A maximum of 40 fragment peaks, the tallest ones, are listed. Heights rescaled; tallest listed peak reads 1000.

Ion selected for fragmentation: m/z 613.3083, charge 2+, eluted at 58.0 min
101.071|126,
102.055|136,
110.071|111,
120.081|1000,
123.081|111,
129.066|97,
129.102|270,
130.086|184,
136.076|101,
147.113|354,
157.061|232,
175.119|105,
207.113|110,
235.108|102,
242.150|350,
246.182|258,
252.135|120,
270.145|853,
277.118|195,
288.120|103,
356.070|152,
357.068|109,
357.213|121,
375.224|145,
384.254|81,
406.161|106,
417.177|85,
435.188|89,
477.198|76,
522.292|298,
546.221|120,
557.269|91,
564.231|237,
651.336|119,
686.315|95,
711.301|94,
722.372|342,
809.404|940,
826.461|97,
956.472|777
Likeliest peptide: [Formyl]-QIFSAEFEVK
Assignment confidence: very likely
Close rivals: -
Modifications: formylation on the N-terminus | Formula: C57H84N12O18 | Theoretical neutral mass: 1224.6027 Da | Matched intensity: 85% | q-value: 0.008 | Protein match: Complement C3 (C3, P01027) | Residues: 217-226 | Protein's organism: Mus musculus | Residues whose order the peaks leave open: none
Annotated peaks:
m/z 101.071: Imm-Q
m/z 102.055: Imm-E
m/z 120.081: Imm-F
m/z 129.066: a1
m/z 129.102: y1-H2O
m/z 130.086: y1-NH3
m/z 147.113: y1
m/z 157.061: b1
m/z 207.113: internal FS-CO
m/z 235.108: internal FS
m/z 242.150: a2
m/z 246.182: y2
m/z 252.135: b2-H2O
m/z 270.145: b2
m/z 277.118: internal EF
m/z 288.120: internal SAE
m/z 357.213: y3-H2O
m/z 375.224: y3
m/z 406.161: internal EFE
m/z 435.188: internal FSAE
m/z 477.198: internal AEFE
m/z 522.292: y4
m/z 557.269: b5-H2O
m/z 651.336: y5
m/z 686.315: b6-H2O
m/z 722.372: y6
m/z 809.404: y7
m/z 956.472: y8

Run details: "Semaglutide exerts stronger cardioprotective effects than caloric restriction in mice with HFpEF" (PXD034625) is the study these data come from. This sample is of Mus musculus origin. Conditions of this sample: material: blood plasma. Proteins were subjected to digestion with trypsin. Peptide fragmentation: HCD.